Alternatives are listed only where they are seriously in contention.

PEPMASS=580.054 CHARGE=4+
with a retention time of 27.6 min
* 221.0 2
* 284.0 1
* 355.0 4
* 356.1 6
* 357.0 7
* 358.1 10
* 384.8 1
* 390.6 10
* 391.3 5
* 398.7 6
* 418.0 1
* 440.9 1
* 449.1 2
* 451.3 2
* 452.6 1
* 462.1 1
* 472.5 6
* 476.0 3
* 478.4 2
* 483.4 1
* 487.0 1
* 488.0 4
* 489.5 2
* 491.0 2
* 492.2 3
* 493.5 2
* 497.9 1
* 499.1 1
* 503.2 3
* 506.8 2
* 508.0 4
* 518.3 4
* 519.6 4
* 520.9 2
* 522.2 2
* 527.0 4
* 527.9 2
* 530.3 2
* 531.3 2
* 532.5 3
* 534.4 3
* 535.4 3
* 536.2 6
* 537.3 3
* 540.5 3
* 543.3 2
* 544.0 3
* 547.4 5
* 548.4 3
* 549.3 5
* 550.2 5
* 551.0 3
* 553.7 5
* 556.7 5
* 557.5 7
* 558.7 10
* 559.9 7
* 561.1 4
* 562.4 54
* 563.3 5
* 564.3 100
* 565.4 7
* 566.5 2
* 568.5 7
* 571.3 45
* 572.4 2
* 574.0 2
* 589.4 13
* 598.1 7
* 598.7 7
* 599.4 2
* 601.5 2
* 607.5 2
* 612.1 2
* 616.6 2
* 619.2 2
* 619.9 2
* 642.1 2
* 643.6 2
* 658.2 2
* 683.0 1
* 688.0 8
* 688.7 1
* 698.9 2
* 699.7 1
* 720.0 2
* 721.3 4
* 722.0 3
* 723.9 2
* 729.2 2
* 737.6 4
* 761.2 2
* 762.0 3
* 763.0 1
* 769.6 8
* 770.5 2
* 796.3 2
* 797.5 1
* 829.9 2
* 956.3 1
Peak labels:
* 390.6 = y6^2
* 688.0 = y11^2
* 562.4 = b3 +[TMTpro]-SGL
* 534.4 = a3
* 563.3 = b3 13C
Suggested sequence: [TMTpro]-SGLPHM[Oxidation]HSQLEHRPSQR
Match confidence: probable, 90%
Modified residues: a TMTpro tag on the N-terminus and oxidation on M6
Bond coverage: 3 of 16
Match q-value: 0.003
Protein match: Eukaryotic translation initiation factor 4E transporter (EIF4ENIF1, Q9NRA8)
Taxon: Homo sapiens
Residues whose order the peaks leave open: S1-L3, P4-M6, H7-E11, H12-R17

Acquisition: The sample was obtained from Homo sapiens. Experimental condition: strain: neuroblastoma cell line expressing inducible ALK-BirA*; material: cells; extract: streptavidin pull-down of biotinylated proteins. Protein digestion was performed with trypsin. The instrument in this experiment was Orbitrap Fusion Lumos; ions were fragmented by CID. The fragment scans are low resolution (about ±0.5 m/z).